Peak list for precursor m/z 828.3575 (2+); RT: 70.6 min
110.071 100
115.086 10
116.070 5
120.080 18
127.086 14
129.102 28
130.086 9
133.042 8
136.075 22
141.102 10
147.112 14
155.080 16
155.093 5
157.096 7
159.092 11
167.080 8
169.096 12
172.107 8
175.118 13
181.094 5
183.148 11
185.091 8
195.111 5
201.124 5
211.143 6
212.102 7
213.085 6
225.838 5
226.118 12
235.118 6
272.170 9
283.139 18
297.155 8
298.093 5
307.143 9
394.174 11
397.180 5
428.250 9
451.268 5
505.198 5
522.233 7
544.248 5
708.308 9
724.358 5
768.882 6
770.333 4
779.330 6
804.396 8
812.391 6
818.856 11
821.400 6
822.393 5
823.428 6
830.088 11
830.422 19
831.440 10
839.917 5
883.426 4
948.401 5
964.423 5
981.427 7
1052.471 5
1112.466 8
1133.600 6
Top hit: PGQNFMC[Carbamidomethyl]LWQSC[Carbamidomethyl]K
Probability: 0.99
Molecular formula: C71H106N20O20S3 | Error: -3.0 ppm | Intensity explained: 32% | Bond coverage: 11 of 12 | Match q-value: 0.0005 | Neutral mass: 1654.700 Da
Peak labels:
y1 147.112
y2 307.143
y3 394.174
y4 522.233
y5 708.308
y6 821.400
y7 981.427
y8 1112.466
b2 155.080
b3 283.139
b4 397.180
b5 544.248
b8 948.401
y1-H2O 129.102
y1-NH3 130.086
a2 127.086
immonium F 120.080
immonium C(cam) 133.042
immonium W 159.092

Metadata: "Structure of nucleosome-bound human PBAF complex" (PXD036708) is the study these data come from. The origin of the sample is Homo sapiens. Experimental condition: strain: Expi293F; material: purified recombinant PBAF complex bound to acetylated nucleosome; treatment: DSS cross-linking with ADP-BeF3. Digest: trypsin. Tandem mass spectra were obtained on Q Exactive by means of HCD fragmentation.